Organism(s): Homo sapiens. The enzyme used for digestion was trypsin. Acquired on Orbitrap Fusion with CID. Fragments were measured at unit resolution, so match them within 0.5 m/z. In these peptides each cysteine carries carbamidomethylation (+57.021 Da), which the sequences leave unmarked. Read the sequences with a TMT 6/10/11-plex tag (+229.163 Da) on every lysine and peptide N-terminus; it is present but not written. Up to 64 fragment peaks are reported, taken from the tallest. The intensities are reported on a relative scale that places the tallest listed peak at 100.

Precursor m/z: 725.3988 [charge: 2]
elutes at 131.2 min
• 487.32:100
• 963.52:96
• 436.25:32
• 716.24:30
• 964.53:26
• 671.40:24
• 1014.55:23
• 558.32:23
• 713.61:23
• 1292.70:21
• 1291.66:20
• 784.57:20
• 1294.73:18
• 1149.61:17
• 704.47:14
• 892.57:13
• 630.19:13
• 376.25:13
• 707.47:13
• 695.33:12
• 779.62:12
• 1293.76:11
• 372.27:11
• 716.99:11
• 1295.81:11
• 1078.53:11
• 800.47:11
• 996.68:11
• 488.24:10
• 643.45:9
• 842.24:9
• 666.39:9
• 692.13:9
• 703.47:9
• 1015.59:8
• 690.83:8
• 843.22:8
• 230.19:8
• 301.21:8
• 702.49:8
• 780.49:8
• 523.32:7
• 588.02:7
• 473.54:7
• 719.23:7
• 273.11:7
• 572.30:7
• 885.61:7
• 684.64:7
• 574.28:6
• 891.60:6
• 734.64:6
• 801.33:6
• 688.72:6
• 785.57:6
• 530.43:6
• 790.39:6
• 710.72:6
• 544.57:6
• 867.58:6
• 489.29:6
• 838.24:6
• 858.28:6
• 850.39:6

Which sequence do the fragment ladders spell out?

The neutral mass of the precursor (m/z 725.3988, 2+) is 1448.783 Da.

The y-ion series, read from the C-terminus, with a start of 19.018 (water plus a proton):
y ion 436.25: +417.23 = unidentified residues
y ion 666.39: +230.14 = a gap (could be D + D, or E + T, or M + V, in either order)
y ion 892.57: +226.18 = a gap (could be E + P, or L/I + L/I, in either order)
y ion 963.52: +70.95 = A
y ion 1078.53: +115.01 = D
y ion 1149.61: +71.08 = A
Taking the last y ion from MH+ leaves 300.18 = A with the terminal +229.16

Reading from the N-terminal end, the b series starts at a proton (1.007):
b1 301.21: +300.20 = A with the terminal +229.16
b2 372.27: +71.06 = A
b3 487.32: +115.05 = D
b4 558.32: +71.00 = A
b5 671.40: +113.08 = L/I
b6 784.57: +113.17 = L/I
b7 885.61: +101.04 = T
b8 1014.55: +128.94 = E
How far from the last b ion to MH+ minus water? 417.23 = unidentified residues

That gives AADALLTE<417.23>; these steps do not settle the rest. L stands for leucine or isoleucine, which have the same mass.

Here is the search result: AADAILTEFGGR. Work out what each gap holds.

Gap 417.23 -> FGGR (417.212)
The whole peptide comes to 1448.783 Da, against 1448.783 measured.

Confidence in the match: almost certain
Peak assignments: 273.11 [a1], 301.21 [b1], 372.27 [b2], 436.25 [y4], 487.32 [b3], 488.24 [b3 iso1], 530.43 [a4], 558.32 [b4], 643.45 [a5], 666.39 [y6], 671.40 [b5], 716.24 [precursor-18^2], 784.57 [b6], 785.57 [b6 iso1], 867.58 [b7-18], 885.61 [b7], 892.57 [y8], 963.52 [y9], 964.53 [y9 iso1], 1014.55 [b8], 1015.59 [b8 iso1], 1078.53 [y10], 1149.61 [y11]